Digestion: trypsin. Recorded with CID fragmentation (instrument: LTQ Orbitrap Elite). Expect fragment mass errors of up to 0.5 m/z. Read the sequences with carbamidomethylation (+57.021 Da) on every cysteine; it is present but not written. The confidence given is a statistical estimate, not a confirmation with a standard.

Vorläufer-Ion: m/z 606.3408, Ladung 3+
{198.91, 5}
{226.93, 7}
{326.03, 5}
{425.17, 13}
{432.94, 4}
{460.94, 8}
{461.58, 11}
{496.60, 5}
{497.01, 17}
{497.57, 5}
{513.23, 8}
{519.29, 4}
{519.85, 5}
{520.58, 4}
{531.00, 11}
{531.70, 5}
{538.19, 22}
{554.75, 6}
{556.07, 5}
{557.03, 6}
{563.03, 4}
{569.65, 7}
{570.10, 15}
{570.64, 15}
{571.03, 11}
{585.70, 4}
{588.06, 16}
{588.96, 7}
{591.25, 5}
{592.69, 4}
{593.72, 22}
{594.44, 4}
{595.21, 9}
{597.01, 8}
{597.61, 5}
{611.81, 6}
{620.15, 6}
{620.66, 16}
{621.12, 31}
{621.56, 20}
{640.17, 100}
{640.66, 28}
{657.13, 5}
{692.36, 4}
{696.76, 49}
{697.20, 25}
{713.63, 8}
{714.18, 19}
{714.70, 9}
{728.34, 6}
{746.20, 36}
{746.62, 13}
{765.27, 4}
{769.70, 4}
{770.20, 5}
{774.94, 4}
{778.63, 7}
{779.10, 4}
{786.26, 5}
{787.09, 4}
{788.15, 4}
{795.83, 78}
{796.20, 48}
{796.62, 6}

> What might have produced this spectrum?
LIVVIGPCSIHDPVAAR - 0.99

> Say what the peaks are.
640.17 y12^2, 795.83 y15^2, 696.76 y13^2, 746.20 y14^2, 538.19 b5, 425.17 b4, 531.00 y15^3, 595.21 b6 or b11^2, 513.23 y5, 226.93 b2, 611.81 y11^2, 326.03 b3, 692.36 b7, 765.27 y7

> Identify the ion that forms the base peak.
m/z 640.17 is y12^2: the last 12 residues (GPCSIHDPVAAR), charge 2+.

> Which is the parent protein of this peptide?
Phospho-2-dehydro-3-deoxyheptonate aldolase (BA011_08775, A0A1B1C7Q7, Rhizobium leguminosarum), residues 54 to 70; number of other genes with the same peptide: 11.